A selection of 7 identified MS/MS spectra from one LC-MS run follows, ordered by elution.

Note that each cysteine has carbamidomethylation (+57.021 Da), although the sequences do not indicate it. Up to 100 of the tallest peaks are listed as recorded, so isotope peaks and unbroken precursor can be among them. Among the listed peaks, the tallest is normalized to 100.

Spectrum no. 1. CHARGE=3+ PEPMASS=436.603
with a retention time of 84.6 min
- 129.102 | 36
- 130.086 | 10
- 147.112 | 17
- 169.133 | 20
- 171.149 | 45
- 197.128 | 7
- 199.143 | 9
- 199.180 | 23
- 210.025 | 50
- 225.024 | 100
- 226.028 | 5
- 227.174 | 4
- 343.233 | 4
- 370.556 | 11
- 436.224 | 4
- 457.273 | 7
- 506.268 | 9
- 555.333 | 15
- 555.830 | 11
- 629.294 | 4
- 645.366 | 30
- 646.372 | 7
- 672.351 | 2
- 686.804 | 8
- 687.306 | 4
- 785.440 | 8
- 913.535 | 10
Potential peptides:
  VVPVKIEEAPVK 0.99
PTMs: none
Cleavages seen: 6 of 11
Neutral mass: 1306.787 Da
Assigned peaks: 147.112 y1 | 343.233 y3 | 672.351 y6 | 785.440 y7 | 913.535 y8 | 457.273 y8(2+) | 555.333 y10(2+) | 370.556 y10(3+) | 199.143 b2 | 129.102 y1-H2O | 130.086 y1-NH3 | 171.149 a2 | 555.830 y10(2+)+i

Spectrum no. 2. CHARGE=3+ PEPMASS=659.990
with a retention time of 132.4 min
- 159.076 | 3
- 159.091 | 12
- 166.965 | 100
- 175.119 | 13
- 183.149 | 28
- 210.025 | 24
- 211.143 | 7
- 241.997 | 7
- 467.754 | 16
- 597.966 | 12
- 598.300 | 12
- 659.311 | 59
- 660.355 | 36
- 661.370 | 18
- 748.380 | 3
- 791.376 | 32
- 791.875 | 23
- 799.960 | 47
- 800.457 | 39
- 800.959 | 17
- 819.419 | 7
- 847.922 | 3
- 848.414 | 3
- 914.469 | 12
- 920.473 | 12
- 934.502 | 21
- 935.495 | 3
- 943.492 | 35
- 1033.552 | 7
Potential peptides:
  DAPLSSDMQLTALEHGHR 0.90
PTMs: none
Cleavages seen: 8 of 17
Neutral mass: 1976.948 Da
Assigned peaks: 175.119 y1 | 748.380 y6 | 819.419 y7 | 920.473 y8 | 1033.552 y9 | 791.376 y14(2+) | 847.922 y15(2+) | 597.966 y16(3+) | 159.076 a2 | 598.300 y16(3+)+i | 791.875 y14(2+)+i

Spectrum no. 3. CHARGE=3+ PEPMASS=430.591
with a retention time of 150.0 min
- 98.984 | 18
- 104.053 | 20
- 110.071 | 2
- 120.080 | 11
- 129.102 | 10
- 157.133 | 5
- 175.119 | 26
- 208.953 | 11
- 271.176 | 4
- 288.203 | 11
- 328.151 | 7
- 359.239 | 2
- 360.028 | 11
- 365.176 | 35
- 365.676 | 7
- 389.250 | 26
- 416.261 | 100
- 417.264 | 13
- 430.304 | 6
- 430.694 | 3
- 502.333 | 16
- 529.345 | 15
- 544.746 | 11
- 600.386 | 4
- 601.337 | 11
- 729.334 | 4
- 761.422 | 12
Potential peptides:
  FKVVSEALGALR 0.99
PTMs: none
Cleavages seen: 6 of 11
Neutral mass: 1288.751 Da
Assigned peaks: 175.119 y1 | 288.203 y2 | 359.239 y3 | 416.261 y4 | 529.345 y5 | 600.386 y6 | 761.422 b7 | 271.176 y2-NH3 | 120.080 imm F | 417.264 y4+i

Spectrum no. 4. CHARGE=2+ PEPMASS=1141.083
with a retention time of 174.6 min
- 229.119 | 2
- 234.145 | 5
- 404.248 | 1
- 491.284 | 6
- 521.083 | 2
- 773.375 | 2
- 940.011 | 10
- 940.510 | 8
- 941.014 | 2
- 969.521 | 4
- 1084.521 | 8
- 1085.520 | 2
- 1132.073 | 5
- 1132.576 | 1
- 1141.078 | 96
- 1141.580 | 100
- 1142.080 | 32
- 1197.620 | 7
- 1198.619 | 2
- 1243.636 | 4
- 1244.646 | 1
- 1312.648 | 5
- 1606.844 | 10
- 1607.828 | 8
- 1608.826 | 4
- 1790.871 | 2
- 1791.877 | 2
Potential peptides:
  ASEDTRLPVDIDYTTISGLSK 0.90
PTMs: none
Cleavages seen: 8 of 20
Neutral mass: 2280.151 Da
Assigned peaks: 234.145 y2 | 404.248 y4 | 491.284 y5 | 969.521 y9 | 940.011 y17(2+) | 773.375 b7 | 1084.521 b10 | 1197.620 b11 | 1312.648 b12 | 1790.871 b16 | 1132.073 precursor-H2O(2+) | 1141.078 precursor(2+) | 229.119 int DI | 940.510 y17(2+)+i | 941.014 y17(2+)+2i | 1085.520 b10+i | 1132.576 precursor-H2O(2+)+i | 1141.580 precursor(2+)+i | 1142.080 precursor(2+)+2i | 1198.619 b11+i | 1791.877 b16+i

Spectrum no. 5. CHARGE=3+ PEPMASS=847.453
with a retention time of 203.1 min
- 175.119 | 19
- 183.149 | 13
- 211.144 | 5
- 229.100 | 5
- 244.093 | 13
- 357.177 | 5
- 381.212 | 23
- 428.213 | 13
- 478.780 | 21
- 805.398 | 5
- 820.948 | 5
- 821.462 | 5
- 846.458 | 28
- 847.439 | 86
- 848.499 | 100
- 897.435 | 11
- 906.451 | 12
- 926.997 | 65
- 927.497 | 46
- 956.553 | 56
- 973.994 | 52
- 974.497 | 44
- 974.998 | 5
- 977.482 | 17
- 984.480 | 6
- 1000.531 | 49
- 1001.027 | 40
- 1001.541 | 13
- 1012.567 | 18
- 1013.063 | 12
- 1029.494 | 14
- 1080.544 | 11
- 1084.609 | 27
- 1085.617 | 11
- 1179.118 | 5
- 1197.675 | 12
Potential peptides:
  ALNELFPDWKELGAPLNTEVKR 0.90
PTMs: none
Cleavages seen: 6 of 21
Neutral mass: 2539.337 Da
Assigned peaks: 175.119 y1 | 956.553 y8 | 478.780 y8(2+) | 1084.609 y10 | 926.997 y16(2+) | 1000.531 y17(2+) | 428.213 b4 | 183.149 int PL-CO | 211.144 int PL | 244.093 int NE | 357.177 int LNE | 927.497 y16(2+)+i | 1001.027 y17(2+)+i | 1085.617 y10+i

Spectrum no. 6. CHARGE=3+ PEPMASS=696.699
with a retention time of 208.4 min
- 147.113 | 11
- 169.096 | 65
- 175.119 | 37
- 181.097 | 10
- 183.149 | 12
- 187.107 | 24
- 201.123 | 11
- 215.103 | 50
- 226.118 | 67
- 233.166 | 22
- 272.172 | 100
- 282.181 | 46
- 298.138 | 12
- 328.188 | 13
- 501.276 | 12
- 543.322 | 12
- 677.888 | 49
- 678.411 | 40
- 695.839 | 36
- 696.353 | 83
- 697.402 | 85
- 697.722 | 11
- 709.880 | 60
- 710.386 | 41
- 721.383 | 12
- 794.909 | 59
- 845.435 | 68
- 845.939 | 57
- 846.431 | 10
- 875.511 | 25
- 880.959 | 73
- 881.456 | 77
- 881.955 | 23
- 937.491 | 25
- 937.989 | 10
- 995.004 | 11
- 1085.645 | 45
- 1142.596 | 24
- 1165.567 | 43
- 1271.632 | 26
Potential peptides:
  VDIATFAVEHDLTDSLTIK 0.99
PTMs: none
Cleavages seen: 9 of 18
Neutral mass: 2087.075 Da
Assigned peaks: 147.113 y1 | 1142.596 y10 | 1271.632 y11 | 721.383 y13(2+) | 794.909 y14(2+) | 845.435 y15(2+) | 880.959 y16(2+) | 937.491 y17(2+) | 995.004 y18(2+) | 215.103 b2 | 328.188 b3 | 187.107 a2 | 845.939 y15(2+)+i | 881.456 y16(2+)+i | 881.955 y16(2+)+2i | 937.989 y17(2+)+i

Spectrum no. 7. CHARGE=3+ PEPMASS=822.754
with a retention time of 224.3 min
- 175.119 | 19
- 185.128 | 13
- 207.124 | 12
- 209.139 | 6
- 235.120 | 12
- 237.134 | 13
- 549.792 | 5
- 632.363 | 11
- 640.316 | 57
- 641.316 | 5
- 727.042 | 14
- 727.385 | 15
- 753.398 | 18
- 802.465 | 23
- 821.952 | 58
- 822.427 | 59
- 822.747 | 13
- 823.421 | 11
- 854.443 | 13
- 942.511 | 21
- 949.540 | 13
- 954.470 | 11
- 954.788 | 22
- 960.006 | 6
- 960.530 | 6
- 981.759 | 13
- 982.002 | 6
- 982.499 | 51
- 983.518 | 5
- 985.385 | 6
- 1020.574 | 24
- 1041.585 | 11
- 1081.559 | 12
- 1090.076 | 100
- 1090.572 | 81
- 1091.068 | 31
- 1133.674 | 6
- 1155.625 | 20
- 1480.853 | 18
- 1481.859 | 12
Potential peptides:
  SAEPYLQQLHAFVGATLGEAAHR 0.90
PTMs: none
Cleavages seen: 8 of 22
Neutral mass: 2465.240 Da
Assigned peaks: 175.119 y1 | 640.316 y6 | 753.398 y7 | 854.443 y8 | 982.499 y10 | 1081.559 y11 | 960.006 y18(2+) | 1090.076 y20(2+) | 822.747 precursor(3+) | 641.316 y6+i | 1090.572 y20(2+)+i | 1091.068 y20(2+)+2i

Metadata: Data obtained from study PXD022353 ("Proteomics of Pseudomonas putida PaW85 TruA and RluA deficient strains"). Taxonomy: Pseudomonas putida KT2440. Sample conditions: strain: PaW85 (KT2440 isogenic); material: whole cells; genotype: wild type; medium: M9 glucose + casamino acids; time: mid-log phase. Proteolytic enzyme: trypsin. Instrument: LTQ Orbitrap XL.